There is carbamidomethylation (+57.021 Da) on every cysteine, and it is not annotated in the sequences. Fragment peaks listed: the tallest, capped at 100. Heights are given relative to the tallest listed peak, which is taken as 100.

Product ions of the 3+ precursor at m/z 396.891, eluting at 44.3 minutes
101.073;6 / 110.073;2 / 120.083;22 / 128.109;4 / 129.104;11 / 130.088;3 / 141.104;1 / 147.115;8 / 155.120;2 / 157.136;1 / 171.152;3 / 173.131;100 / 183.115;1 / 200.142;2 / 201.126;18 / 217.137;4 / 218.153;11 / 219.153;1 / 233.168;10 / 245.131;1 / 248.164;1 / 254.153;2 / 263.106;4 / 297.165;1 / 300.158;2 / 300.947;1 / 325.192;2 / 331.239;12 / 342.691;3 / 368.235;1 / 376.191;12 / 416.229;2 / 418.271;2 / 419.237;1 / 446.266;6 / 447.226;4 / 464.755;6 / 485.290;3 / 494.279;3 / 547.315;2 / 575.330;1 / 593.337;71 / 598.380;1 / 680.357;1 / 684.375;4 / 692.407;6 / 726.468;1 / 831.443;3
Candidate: FLPFHEGLTK (confident)
Modified residues: none
Chemical formula: C58H85N13O14
Share of listed intensity explained: 26%
Bonds covered: 7 of 9
Protein's organism: Carnobacterium maltaromaticum
Ion assignments: 147.115 y1+ | 248.164 y2+ | 418.271 y4+ | 547.315 y5+ | 684.375 y6+ | 342.691 y6++ | 831.443 y7+ | 416.229 y7++ | 464.755 y8++ | 129.104 y1-H2O+ | 130.088 y1-NH3+ | 201.126 y4-NH3++ | 233.168 a2+ | 300.158 EGL internal | 110.073 imm(H) | 120.083 imm(F)
Another precursor seems to contribute: TVFDLAK, charge 2, m/z 397.23; its peaks: 218.153 y2+ | 331.239 y3+ | 446.266 y4+ | 593.337 y5+ | 692.407 y6+

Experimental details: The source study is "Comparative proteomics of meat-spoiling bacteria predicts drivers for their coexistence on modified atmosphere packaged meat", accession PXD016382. The sample: material: bacterial cells; medium: meat simulation medium; time: exponential growth phase. The digestion used trypsin. How were the spectra acquired? On Q Exactive HF-X, using HCD.